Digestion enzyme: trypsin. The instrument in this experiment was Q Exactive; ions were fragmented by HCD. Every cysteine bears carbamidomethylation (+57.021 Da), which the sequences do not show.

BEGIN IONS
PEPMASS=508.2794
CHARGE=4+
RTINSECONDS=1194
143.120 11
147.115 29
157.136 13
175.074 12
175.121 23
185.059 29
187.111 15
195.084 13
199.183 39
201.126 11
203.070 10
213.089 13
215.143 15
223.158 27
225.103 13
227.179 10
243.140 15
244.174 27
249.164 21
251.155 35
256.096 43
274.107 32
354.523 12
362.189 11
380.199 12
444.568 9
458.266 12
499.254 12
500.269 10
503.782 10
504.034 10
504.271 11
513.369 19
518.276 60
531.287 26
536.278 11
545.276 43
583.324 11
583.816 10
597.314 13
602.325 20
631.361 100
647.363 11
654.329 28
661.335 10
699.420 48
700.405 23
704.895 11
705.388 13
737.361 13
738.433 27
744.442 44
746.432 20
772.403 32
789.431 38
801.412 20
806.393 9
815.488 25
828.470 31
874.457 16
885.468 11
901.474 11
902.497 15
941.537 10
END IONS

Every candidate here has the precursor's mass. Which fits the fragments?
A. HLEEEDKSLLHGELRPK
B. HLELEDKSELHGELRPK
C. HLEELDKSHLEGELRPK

Option C, HLEELDKSHLEGELRPK. Matched b and y ion counts: 4 for A, 7 for B and 10 for C.

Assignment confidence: 99%
Peak annotations:
147.115	y1
223.158	a2
251.155	b2
362.189	b3-H2O
380.199	b3
444.568	b11^3+
503.782	parent-H2O^4+
504.034	parent-H2O^4+ isotope
531.287	y9-NH3^2+
536.278	b9-H2O^2+
545.276	b9^2+
583.324	y10^2+
647.363	y11^2+
699.420	y6
704.895	y12^2+
737.361	b6
828.470	y7
885.468	b15-NH3^2+
941.537	y8